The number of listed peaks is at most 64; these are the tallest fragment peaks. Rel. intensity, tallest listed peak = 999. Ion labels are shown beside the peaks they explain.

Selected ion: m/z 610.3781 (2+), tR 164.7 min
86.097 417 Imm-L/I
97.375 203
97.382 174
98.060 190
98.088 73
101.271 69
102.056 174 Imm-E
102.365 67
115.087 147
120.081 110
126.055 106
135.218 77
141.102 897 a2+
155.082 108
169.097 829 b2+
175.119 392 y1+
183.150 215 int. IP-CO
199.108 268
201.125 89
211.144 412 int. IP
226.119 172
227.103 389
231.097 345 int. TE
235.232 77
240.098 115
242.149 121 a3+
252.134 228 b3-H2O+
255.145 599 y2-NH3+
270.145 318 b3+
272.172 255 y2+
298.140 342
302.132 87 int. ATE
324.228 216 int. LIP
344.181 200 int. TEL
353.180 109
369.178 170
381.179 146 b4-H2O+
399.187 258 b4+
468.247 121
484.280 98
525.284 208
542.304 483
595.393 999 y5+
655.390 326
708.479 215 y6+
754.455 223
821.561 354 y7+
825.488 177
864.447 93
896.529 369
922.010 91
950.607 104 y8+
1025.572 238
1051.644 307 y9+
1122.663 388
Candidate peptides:
1. PATELIPLLPR, probability 99%
Peptide ends: one end was not made by the enzyme
Residues whose order the peaks leave open: P1-A2, P7-L9

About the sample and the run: The specimen is from Chlamydomonas reinhardtii. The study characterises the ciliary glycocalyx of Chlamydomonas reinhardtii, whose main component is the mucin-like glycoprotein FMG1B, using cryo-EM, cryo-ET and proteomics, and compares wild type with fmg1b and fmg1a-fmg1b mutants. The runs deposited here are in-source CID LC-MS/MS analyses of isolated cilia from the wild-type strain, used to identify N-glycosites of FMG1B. Experimental condition: strain: M32; genotype: wild type; material: isolated cilia. The digestion used trypsin. The instrument was Q Exactive HF, and the fragmentation method was HCD.